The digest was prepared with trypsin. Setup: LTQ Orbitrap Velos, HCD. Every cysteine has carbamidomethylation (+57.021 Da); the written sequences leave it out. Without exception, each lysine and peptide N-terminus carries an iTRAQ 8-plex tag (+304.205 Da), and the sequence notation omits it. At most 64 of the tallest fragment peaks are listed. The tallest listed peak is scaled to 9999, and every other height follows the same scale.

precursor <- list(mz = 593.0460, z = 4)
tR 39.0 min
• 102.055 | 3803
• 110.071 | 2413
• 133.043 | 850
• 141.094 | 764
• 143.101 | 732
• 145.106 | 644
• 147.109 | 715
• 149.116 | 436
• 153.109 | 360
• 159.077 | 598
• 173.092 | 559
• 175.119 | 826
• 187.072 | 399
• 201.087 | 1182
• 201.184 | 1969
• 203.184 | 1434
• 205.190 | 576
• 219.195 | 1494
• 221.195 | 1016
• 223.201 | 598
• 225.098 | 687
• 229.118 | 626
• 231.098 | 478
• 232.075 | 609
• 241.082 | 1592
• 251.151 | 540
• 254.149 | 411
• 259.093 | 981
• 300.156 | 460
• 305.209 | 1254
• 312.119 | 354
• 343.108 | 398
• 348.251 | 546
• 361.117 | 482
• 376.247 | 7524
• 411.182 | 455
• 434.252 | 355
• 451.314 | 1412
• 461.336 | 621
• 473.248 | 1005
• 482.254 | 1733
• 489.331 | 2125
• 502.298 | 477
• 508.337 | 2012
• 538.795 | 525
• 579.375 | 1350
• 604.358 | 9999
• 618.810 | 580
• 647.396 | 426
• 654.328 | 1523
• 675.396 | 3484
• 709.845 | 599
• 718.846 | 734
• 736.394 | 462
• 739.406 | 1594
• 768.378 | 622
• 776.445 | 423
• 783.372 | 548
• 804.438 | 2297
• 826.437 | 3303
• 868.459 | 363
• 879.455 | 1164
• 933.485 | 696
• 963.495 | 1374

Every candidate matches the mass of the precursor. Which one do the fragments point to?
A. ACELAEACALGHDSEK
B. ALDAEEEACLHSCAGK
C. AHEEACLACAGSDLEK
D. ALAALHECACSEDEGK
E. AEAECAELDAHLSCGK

B = ALDAEEEACLHSCAGK. The b and y ions that match come to 2 for A, 18 for B, 2 for C, 4 for D and 5 for E.

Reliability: high
Marked peaks:
* 604.358 = b3
* 376.247 = b1
* 102.055 = immonium E
* 675.396 = b4
* 826.437 = y5
* 110.071 = immonium H
* 804.438 = b5
* 489.331 = b2
* 508.337 = y2
* 482.254 = y6²⁺
* 739.406 = y4
* 241.082 = int. EE-H2O
* 654.328 = y9²⁺
* 451.314 = y1
* 963.495 = y6
* 579.375 = y3
* 305.209 = intact tag
* 201.087 = int. AE
* 473.248 = y6-H2O²⁺
* 259.093 = int. EE
* 133.043 = immonium C(cam)
* 718.846 = y10²⁺
* 933.485 = b6
* 225.098 = int. HS
* 229.118 = int. LD
* 461.336 = a2
* 232.075 = int. AC
* 709.845 = y10-H2O²⁺
* 159.077 = int. DA-CO
* 618.810 = y8²⁺
* 173.092 = int. AE-CO
* 783.372 = y11²⁺
* 348.251 = a1
* 251.151 = int. LH
* 538.795 = y7²⁺
* 361.117 = int. EAC
* 231.098 = int. EE-CO
* 300.156 = int. LDA
* 411.182 = int. CLH
* 647.396 = a4
* 776.445 = a5
* 187.072 = int. DA
* 343.108 = int. EAC-H2O